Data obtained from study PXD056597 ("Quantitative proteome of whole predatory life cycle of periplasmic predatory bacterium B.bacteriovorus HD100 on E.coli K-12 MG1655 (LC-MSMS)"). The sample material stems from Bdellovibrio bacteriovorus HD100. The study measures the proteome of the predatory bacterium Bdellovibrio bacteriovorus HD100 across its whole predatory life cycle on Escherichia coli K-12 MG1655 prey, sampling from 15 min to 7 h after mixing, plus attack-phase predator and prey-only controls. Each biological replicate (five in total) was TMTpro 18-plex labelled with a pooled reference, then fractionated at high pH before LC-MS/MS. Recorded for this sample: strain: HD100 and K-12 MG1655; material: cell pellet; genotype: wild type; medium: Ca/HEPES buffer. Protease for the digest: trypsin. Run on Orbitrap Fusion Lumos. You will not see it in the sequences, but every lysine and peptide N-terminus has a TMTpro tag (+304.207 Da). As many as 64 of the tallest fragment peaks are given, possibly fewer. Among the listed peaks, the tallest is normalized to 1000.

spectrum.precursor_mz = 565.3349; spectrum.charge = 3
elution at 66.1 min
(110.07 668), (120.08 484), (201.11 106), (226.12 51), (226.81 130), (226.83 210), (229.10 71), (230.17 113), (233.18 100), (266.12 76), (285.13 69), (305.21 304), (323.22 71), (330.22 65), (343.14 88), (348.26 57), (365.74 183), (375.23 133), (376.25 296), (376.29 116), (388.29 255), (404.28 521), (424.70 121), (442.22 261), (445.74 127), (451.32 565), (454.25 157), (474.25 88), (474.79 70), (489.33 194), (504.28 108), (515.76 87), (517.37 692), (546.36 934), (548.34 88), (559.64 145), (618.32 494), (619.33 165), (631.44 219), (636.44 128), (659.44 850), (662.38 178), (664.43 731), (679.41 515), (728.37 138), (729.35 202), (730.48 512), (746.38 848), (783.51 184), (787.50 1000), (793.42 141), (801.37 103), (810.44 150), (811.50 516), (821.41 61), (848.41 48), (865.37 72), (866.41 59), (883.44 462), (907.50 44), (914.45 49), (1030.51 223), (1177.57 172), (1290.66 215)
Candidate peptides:
1. ALGLAGPMNNK: firm, 99%
Modified residues: only the fixed ones
Molecular formula: C62[13C]14H130N16[15N]4O20S
Theoretical neutral mass: 1692.9842 Da
Precursor error: -0.8 ppm
Matched intensity: 40%
Bond coverage: 9 of 10
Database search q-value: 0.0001
From protein: Putative hemagglutinin/hemolysin-related protein (Bd0209, Q6MR86)
Residues: 578-588
Taxon: Bdellovibrio bacteriovorus
Order taken from the database: none
Identified fragments:
- b6, 787.50
- b3, 546.36
- b4, 659.44
- y1, 451.32
- y3, 679.41
- b5, 730.48
- intact tag, 305.21
- b1, 376.25
- a4, 631.44
- b2, 489.33
- y3-NH3, 662.38
- y5²⁺, 454.25
- y4, 810.44
- y4-NH3, 793.42
- y5-NH3²⁺, 445.74
- y2-NH3, 548.34
- int PMN, 343.14
- y6-NH3²⁺, 474.25
- a1, 348.26
- int AGP, 226.12
- y5, 907.50
Probable second peptide in the scan: VLFFHQNETVR (3+, m/z 565.32): y3 375.23, y4 504.28, b2 517.37, y5 618.32, b3 664.43, y6 746.38, b4 811.50, y7 883.44, y8 1030.51, y9 1177.57, y10 1290.66